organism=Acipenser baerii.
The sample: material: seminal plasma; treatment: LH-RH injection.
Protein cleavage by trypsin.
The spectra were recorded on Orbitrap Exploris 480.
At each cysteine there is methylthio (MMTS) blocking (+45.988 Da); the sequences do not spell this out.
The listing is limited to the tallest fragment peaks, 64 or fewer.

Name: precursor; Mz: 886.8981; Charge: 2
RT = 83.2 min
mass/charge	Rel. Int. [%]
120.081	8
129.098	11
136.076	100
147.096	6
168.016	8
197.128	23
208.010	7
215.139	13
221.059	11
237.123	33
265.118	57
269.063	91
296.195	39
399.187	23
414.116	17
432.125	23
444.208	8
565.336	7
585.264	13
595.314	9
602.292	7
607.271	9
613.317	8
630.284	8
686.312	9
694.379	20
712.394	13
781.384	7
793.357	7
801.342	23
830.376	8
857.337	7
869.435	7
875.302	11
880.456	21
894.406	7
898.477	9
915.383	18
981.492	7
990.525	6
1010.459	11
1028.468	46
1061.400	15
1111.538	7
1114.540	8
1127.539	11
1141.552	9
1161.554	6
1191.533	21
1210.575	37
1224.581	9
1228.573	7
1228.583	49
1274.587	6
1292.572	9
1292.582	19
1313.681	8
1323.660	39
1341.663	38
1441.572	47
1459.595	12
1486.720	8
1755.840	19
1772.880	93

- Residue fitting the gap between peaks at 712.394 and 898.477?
  The peaks are 186.083 apart, matching tryptophan (W) with residue mass 186.079.

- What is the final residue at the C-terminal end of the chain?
  C, cysteine.

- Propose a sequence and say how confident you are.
  LTVPTAEWTDGGIYTC [very strong]

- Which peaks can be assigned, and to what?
  136.076 = immonium Y | 168.016 = y1+ | 197.128 = b2-H2O+ | 215.139 = b2+ | 237.123 = int YT-CO | 265.118 = int YT | 269.063 = y2+ | 296.195 = b3-H2O+ | 399.187 = int PTAE | 414.116 = y3-H2O+ | 432.125 = y3+ | 565.336 = b6-H2O+ | 585.264 = int PTAEW | 686.312 = int PTAEWT | 694.379 = b7-H2O+ | 712.394 = b7+ | 880.456 = b8-H2O+ | 898.477 = b8+ | 981.492 = b9-H2O+ | 1061.400 = y9+ | 1114.540 = b10+ | 1210.575 = b12-H2O+ | 1228.583 = b12+ | 1313.681 = a13+ | 1323.660 = b13-H2O+ | 1341.663 = b13+ | 1441.572 = y13-H2O+ | 1459.595 = y13+ | 1486.720 = b14-H2O+

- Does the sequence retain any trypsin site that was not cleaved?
  Missed sites: 0.

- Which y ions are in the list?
  y1, y2, y3, y9 and y13.